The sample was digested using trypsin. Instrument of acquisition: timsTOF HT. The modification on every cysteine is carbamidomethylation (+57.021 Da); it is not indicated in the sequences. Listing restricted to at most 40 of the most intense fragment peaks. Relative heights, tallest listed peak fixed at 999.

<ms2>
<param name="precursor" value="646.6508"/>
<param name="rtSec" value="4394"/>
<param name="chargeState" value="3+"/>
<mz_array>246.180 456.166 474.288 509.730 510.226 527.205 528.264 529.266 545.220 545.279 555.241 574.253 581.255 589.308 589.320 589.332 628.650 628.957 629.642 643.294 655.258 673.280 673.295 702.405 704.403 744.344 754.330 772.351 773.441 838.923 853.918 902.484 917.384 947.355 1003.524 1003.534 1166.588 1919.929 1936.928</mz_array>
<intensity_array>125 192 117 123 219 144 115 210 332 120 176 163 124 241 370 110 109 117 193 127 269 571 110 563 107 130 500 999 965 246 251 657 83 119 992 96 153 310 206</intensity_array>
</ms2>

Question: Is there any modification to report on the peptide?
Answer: No, there is none to report.

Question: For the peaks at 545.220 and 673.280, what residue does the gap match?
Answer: Peak-to-peak difference 128.060; matches glutamine (Q), residue mass 128.059.

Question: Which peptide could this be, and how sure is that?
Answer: DQTEAQVYTEALDIDVK, secure, 99%

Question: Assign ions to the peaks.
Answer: 246.180 = y2, 474.288 = y4, 527.205 = b5-H2O, 545.220 = b5, 589.320 = y5, 673.280 = b6, 702.405 = y6, 754.330 = b7-H2O, 772.351 = b7, 773.441 = y7, 838.923 = y15-H2O²⁺, 902.484 = y8, 1003.534 = y9, 1166.588 = y10

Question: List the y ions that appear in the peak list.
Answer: y2, y4, y5, y6, y7, y8, y9 and y10.